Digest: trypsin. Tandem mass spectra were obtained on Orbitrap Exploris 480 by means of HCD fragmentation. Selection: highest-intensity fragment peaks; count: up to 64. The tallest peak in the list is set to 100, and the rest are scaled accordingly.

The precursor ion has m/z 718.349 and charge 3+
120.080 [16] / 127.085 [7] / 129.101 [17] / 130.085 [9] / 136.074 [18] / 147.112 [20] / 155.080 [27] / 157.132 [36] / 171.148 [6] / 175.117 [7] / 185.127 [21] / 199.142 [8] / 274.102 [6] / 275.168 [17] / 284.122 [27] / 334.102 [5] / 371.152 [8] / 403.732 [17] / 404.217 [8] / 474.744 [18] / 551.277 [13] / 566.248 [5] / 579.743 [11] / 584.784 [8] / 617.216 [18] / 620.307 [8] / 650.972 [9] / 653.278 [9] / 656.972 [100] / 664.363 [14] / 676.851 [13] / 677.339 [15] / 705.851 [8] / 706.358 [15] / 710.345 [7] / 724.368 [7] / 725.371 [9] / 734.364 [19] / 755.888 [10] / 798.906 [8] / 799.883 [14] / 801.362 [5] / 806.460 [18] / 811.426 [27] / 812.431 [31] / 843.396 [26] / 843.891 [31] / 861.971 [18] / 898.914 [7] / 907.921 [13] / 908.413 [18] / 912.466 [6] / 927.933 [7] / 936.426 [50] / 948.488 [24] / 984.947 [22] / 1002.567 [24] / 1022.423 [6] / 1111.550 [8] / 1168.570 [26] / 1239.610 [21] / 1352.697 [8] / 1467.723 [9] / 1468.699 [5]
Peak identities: 120.08 -> imm F, 127.09 -> int. PG-CO, 129.10 -> y1-H2O, 130.09 -> y1-NH3, 136.07 -> imm Y, 147.11 -> y1, 155.08 -> int. PG, 157.13 -> a2, 185.13 -> b2, 274.10 -> int. GES, 275.17 -> y3, 284.12 -> int. PGE, 334.10 -> int. SMD, 371.15 -> int. PGES, 404.22 -> y4, 474.74 -> y8(2+), 551.28 -> y5, 584.78 -> y10(2+), 617.22 -> int. PGESMD, 620.31 -> y11(2+), 656.97 -> y18(3+), 664.36 -> y6, 676.85 -> y12(2+), 734.36 -> y13(2+), 799.88 -> y14(2+), 811.43 -> y7, 843.40 -> y15(2+), 843.89 -> y15(2+) 13C, 898.91 -> y16-H2O(2+), 907.92 -> y16(2+), 936.43 -> y17(2+), 948.49 -> y8, 984.95 -> y18(2+), 1111.55 -> y9, 1168.57 -> y10, 1239.61 -> y11, 1352.70 -> y12, 1467.72 -> y13
Top candidate: LAPGESMDLAGYHFIFEGAK
Estimated confidence: 0.99
Not ruled out: none close
Elemental formula: C99H145N23O29S | Theoretical neutral mass: 2152.0299 Da | Bond coverage: 17 of 19 | Neutral mass: 2152.025 Da | Order not shown by the fragments: L1-A2, G18-A19